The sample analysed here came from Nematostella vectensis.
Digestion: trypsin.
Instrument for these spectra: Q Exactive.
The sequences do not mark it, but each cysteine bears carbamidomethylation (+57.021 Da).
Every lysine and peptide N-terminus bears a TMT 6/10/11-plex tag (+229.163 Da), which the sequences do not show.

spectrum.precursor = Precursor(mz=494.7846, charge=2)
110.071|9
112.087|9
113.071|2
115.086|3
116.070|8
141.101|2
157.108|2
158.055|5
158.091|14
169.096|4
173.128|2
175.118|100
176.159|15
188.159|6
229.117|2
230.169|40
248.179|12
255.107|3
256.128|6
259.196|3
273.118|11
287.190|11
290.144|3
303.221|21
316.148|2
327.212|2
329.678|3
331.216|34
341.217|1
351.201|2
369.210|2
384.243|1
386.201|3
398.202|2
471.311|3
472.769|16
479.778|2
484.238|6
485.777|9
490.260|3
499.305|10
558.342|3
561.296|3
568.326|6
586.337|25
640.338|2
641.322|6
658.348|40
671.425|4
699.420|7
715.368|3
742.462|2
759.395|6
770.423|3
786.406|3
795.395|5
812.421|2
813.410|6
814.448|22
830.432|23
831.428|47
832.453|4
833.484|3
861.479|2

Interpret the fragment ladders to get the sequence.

The precursor's neutral mass is 987.555 Da, given m/z 494.7846 and charge 2+.

y ladder (C-terminus first), start = water + proton (19.018):
y1 175.118: +156.100 = R
y2 290.144: +115.026 = D
y4 490.260: +200.116 = a gap, perhaps L/I + S, or T + V
y5 561.296: +71.036 = A
y6 658.348: +97.052 = P
The whole peptide (MH+) lies 330.21 above the last y ion, matching T with the terminal +229.16

b series, read from the N-terminus, beginning at a proton (1.007):
b1 331.216: +330.209 = T with the terminal +229.16
b3 499.305: +168.089 = a gap, perhaps A + P
b4 586.337: +87.032 = S
b5 699.420: +113.083 = L/I
b6 814.448: +115.028 = D
Going from the last b ion to the whole peptide (MH+ minus water): 156.10 = R

The peptide comes out as TPASLDR, calculated mass 987.555 Da. The mass differences alone cannot distinguish L from I.

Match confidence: 0.99
Interpreted peaks:
y_1	175.12
y_6	658.35
intact tag	230.17
b_1	331.22
b_4	586.34
b_6	814.45
a_1	303.22
y_1-NH3	158.09
y_2-NH3	273.12
b_3	499.31
imm R-NH3	112.09
parent-H2O²⁺	485.78
b_5	699.42
b_4-H2O	568.33
int(PASLD)	484.24
int(PAS)	256.13
y_6-NH3	641.32
int(PA)	169.10
a_5	671.43
a_4	558.34
y_5	561.30
a_3	471.31
y_3-NH3	386.20
y_6²⁺	329.68
y_2	290.14
y_4	490.26
y_1-H2O	157.11
y_6-H2O	640.34
int(SLD)	316.15
int(PASL)	369.21
int(LD)	229.12
int(PA-CO)	141.10